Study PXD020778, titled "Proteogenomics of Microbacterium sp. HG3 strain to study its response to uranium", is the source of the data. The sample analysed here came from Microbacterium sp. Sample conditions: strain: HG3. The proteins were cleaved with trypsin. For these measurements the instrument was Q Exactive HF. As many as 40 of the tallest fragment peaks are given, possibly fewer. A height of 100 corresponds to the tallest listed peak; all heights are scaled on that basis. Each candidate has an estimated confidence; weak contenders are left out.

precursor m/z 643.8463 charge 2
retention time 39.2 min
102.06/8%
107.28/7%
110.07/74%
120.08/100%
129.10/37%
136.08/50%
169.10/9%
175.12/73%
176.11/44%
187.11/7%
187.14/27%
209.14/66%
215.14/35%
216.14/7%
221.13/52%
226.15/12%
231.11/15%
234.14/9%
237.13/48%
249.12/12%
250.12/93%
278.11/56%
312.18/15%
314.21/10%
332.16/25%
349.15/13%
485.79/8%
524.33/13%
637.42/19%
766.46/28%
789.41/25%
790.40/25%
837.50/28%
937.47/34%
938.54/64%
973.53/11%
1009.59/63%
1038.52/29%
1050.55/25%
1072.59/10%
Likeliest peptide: NYATAELVLHR - 99%
PTMs: none | Calculated mass: 1285.6779 Da | Precursor mass error: +0.1 ppm | Share of listed intensity explained: 46% | Order not shown by the fragments: N1-Y2, V8-L9
Fragment ions:
y1: 175.12
y2: 312.18
y4: 524.33
y5: 637.42
y6: 766.46
y7: 837.50
y8: 938.54
y9: 1009.59
b2: 278.11
b3: 349.15
a2: 250.12
immonium E: 102.06
immonium H: 110.07
immonium Y: 136.08